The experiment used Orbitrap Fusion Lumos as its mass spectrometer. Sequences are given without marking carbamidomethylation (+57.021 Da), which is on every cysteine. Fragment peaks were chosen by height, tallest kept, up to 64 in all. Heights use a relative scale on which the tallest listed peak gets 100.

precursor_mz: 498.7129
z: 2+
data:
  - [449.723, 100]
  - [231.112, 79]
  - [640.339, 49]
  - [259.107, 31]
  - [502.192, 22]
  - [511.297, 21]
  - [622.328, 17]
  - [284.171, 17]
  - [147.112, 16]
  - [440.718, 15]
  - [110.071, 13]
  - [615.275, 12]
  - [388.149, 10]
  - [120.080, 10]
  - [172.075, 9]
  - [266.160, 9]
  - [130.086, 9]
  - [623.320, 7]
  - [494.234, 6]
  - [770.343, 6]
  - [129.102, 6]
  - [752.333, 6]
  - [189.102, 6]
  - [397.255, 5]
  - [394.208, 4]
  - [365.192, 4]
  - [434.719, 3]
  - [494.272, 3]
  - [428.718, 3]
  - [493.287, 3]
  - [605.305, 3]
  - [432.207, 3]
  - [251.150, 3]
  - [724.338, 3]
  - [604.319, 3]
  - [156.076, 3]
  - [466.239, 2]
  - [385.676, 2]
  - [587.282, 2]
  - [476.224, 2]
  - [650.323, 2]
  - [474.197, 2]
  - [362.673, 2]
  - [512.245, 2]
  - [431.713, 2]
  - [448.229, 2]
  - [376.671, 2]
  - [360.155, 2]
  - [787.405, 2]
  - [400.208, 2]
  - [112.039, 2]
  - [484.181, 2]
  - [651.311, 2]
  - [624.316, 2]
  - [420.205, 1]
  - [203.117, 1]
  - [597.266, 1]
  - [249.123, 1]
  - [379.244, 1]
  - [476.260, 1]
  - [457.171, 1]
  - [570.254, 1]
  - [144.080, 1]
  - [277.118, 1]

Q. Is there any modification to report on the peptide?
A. Yes - acetylation on the N-terminus and phosphorylation on S1.

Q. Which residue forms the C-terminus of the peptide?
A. Lysine, K.

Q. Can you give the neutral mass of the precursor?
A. The calculation (m/z − 1.00728) × 2 returns 995.411 Da.

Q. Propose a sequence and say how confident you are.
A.
  (+42.01)-S(+79.97)FENLHK	99%

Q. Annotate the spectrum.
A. [(110.071, "imm(H)"), (120.080, "imm(F)"), (129.102, "y1-H2O"), (130.086, "y1-NH3"), (147.112, "y1"), (249.123, "internal FE-CO"), (251.150, "internal LH"), (259.107, "b2-H3PO4"), (266.160, "y2-H2O"), (277.118, "internal FE"), (284.171, "y2"), (365.192, "internal NLH"), (376.671, "b6-H3PO4²⁺"), (379.244, "y3-H2O"), (388.149, "b3-H3PO4"), (394.208, "y6²⁺"), (397.255, "y3"), (449.723, "parent-H3PO4²⁺"), (493.287, "y4-H2O"), (494.234, "internal ENLH"), (494.272, "y4-NH3"), (502.192, "b4-H3PO4"), (511.297, "y4"), (615.275, "b5-H3PO4"), (622.328, "y5-H2O"), (640.339, "y5"), (752.333, "b6-H3PO4"), (787.405, "y6")]

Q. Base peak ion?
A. Peak at m/z 449.723, assigned parent-H3PO4²⁺: the whole peptide after loss of phosphoric acid.

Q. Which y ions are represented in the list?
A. y1, y2, y3, y4, y5 and y6.

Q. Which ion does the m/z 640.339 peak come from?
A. mz=640.339; ion=y5; description=the last 5 residues (ENLHK), charge 1+